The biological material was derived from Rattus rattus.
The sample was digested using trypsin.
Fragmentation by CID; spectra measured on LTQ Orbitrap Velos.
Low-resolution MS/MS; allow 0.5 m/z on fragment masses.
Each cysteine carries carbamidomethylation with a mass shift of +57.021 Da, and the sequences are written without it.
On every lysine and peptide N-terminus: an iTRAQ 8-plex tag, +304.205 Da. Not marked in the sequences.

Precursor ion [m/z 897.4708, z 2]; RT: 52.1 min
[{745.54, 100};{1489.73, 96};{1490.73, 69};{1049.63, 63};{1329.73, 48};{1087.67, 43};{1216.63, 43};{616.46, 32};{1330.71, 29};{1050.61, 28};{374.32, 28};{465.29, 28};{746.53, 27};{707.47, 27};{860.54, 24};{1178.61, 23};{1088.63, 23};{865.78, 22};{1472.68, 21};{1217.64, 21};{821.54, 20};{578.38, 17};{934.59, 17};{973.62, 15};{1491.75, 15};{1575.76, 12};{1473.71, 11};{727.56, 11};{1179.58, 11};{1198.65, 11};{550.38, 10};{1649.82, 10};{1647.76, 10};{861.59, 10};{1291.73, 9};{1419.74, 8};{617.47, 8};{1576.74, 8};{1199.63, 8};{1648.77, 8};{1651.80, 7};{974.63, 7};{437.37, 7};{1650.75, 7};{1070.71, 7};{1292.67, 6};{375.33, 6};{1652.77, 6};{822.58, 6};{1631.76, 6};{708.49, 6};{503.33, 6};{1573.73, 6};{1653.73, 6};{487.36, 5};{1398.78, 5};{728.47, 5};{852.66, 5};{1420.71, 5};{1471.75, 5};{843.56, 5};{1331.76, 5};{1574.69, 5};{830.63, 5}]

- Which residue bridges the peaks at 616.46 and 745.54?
  The step is 129.08; glutamate (E) has residue mass 129.04 and matches it.

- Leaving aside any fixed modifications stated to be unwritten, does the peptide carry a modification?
  No, none to report.

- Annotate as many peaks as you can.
  375.33: y3 +SLR, 503.33: y4 +Q, 616.46: y5 +L, 745.54: y6 +E, 860.54: y7 +D, 973.62: y8 +L, 487.36: y8^2, 1087.67: y9 +N, 1216.63: y10 +E, 1329.73: y11 +I, 465.29: b1 +C, 578.38: b2 +I, 707.47: b3 +E, 821.54: b4 +N, 934.59: b5 +L, 1049.63: b6 +D, 1178.61: b7 +E, 1291.73: b8 +L, 1419.74: b9 +Q, 727.56: y6-H2O, 843.56: y7-NH3, 1070.71: y9-NH3, 1198.65: y10-H2O, 1489.73: b10-NH3, 437.37: a1, 550.38: a2, 617.47: y5 13C, 708.49: b3 13C, 746.53: y6 13C, 822.58: b4 13C, 861.59: y7 13C, 974.63: y8 13C, 1050.61: b6 13C, 1088.63: y9 13C, 1179.58: b7 13C, 1217.64: y10 13C, 1292.67: b8 13C, 1330.71: y11 13C, 1420.71: b9 13C, 1490.73: b10-NH3 13C

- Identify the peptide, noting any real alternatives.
  * CIENLDELQSLR | 99%

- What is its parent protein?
  Protein phosphatase 1 regulatory subunit 7 (Ppp1r7, Q5HZV9, Rattus norvegicus), residues 112 to 123 (shared; other genes: 1).

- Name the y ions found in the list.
  y3, y4, y5, y6, y7, y8, y9, y10 and y11.

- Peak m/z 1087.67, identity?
  The m/z 1087.67 peak is y9, meaning the last 9 residues (NLDELQSLR), charge 1+.